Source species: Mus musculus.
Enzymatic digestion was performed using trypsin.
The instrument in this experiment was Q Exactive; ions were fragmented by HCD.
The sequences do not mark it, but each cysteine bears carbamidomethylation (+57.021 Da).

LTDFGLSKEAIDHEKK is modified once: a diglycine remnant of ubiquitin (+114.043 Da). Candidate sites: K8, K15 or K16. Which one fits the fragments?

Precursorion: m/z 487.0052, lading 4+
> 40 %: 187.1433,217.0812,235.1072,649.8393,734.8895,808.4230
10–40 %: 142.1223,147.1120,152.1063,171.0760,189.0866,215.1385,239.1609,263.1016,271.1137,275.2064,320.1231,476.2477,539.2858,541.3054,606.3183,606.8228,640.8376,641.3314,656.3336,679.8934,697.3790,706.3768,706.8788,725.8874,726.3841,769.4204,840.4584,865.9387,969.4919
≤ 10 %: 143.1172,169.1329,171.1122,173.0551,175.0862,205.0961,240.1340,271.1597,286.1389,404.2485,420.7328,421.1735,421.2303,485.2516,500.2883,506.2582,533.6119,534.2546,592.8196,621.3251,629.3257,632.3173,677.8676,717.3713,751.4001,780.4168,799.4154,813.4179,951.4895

LTDFGLSK(gg)EAIDHEKK, with K8 as the site. When tested against y4 at 541.3054, y5 at 656.3336 and y7 at 840.4584, the placement at K8 holds and the placement at K15 does not. Looking at y4 at 541.3054, y5 at 656.3336 and y7 at 840.4584, the match is with K8, not with K16.

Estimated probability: 0.99
What each peak is:
GL-CO internal: 143.1172
y1: 147.1120
GL internal: 171.1122
a2: 187.1433
TD-CO internal: 189.0866
FG internal: 205.0961
b2: 215.1385
TD internal: 217.0812
DF-CO internal: 235.1072
DF internal: 263.1016
y4++: 271.1597
y2: 275.2064
DFG internal: 320.1231
y3: 404.2485
y7++: 420.7328
TDFG internal: 421.1735
y7++ iso1: 421.2303
y8-H2O++: 476.2477
y8++: 485.2516
a5: 506.2582
b5: 534.2546
y13+++: 539.2858
y4: 541.3054
y9++: 606.3183
y9++ iso1: 606.8228
b6-H2O: 629.3257
y10-H2O++: 640.8376
y10-NH3++: 641.3314
y10++: 649.8393
y5: 656.3336
y11-H2O++: 697.3790
y11++: 706.3768
y11++ iso1: 706.8788
y12-H2O++: 725.8874
y12-NH3++: 726.3841
y12++: 734.8895
y6-H2O: 751.4001
y6: 769.4204
y13-H2O++: 799.4154
y13++: 808.4230
y7: 840.4584
y14++: 865.9387
y8-H2O: 951.4895
y8: 969.4919